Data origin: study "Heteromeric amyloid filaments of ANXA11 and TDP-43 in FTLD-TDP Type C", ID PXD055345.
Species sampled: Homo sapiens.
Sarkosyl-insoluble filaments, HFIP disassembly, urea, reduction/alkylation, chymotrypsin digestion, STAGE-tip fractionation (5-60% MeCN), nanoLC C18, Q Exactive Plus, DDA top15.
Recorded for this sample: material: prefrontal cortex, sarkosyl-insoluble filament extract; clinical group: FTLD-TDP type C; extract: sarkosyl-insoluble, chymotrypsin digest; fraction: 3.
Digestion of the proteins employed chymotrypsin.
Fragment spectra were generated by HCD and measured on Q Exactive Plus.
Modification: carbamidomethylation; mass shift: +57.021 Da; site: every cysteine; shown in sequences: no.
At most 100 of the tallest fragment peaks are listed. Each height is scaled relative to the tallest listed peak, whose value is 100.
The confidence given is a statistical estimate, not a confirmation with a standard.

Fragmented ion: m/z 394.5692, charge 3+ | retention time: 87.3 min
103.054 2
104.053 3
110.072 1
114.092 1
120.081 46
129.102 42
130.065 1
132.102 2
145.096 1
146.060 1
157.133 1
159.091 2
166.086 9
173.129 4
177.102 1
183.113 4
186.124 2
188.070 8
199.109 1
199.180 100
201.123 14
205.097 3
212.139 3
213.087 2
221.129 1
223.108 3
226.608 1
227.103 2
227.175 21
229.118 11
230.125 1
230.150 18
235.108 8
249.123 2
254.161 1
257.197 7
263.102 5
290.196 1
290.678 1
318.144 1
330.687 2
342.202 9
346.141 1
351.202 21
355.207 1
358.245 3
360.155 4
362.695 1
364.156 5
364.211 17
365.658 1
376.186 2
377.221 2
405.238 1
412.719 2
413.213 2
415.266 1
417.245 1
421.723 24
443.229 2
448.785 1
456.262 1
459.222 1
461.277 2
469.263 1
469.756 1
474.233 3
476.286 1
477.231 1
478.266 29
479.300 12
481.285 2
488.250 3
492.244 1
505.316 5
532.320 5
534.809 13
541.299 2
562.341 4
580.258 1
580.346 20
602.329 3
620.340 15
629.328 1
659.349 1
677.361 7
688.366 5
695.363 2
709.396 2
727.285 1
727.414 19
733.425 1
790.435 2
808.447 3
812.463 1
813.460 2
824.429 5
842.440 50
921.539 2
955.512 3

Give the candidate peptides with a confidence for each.
ILIDFTKKGF (prob. 99%)

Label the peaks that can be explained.
199.180 a2; 842.440 y7; 120.081 immonium F; 478.266 y8 2+; 421.723 y7 2+; 227.175 b2; 351.202 y3; 580.346 y5; 727.414 y6; 230.150 internal TK; 364.211 y6 2+; 201.123 internal ID-CO; 534.809 y9 2+; 479.300 y4; 229.118 internal ID; 166.086 y1; 342.202 internal LID; 235.108 internal DF-CO; 257.197 internal KK; 505.316 internal FTKK; 263.102 internal DF; 824.429 y7-H2O; 223.108 y2; 358.245 internal TKK; 212.139 internal TK-H2O; 205.097 y2-H2O; 412.719 y7-H2O 2+; 186.124 internal KG; 413.213 y7-NH3 2+; 376.186 internal IDF; 377.221 internal FTK; 249.123 internal FT; 355.207 y6-H2O 2+; 477.231 internal IDFT; 469.263 y8-H2O 2+; 492.244 internal DFTK; 290.678 y5 2+; 415.266 internal TKKG; 221.129 internal FT-CO; 469.756 y8-NH3 2+